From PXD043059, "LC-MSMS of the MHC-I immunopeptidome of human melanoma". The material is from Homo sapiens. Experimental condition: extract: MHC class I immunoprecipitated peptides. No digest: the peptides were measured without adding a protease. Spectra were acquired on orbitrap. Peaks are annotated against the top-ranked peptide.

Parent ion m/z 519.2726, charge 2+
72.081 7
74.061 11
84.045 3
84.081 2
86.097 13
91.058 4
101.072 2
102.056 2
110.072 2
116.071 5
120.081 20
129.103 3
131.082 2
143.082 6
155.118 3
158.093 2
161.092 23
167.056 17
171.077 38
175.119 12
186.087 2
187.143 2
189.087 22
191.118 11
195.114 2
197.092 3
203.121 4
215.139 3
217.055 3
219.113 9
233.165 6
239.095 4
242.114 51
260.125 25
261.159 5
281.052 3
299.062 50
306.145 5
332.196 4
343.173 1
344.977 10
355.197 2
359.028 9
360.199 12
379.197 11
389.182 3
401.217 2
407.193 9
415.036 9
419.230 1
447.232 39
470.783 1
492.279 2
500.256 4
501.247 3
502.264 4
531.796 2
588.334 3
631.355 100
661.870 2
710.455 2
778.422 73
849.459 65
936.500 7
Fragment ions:
a1	74.061
imm(Q-NH3)	84.045
imm(L/I)	86.097
imm(Q)	101.072
imm(F)	120.081
y1-NH3	158.093
a2	161.092
b2-H2O	171.077
y1	175.119
int. GQ	186.087
b2	189.087
int. AF-CO	191.118
int. AF	219.113
int. FL-CO	233.165
b3-H2O	242.114
b3	260.125
int. FL	261.159
int. SAF	306.145
int. AFL	332.196
y3-NH3	343.173
y3	360.199
a4	379.197
b4-H2O	389.182
b4	407.193
int. SAFL	419.230
y4	447.232
y5-H2O	500.256
y5-NH3	501.247
b5-H2O	502.264
y6	631.355
y7	778.422
y8	849.459
Peptide matches:
  TSAFLASGQR	0.99
Mass error: +0.5 ppm; Cleavages seen: 6 of 9; Protein match: Telomeric repeat-binding factor 2-interacting protein 1 (TERF2IP, Q9NYB0); Protein's organism: Homo sapiens; Stretches of unproven order: T1-S2, L5-A6, G8-Q9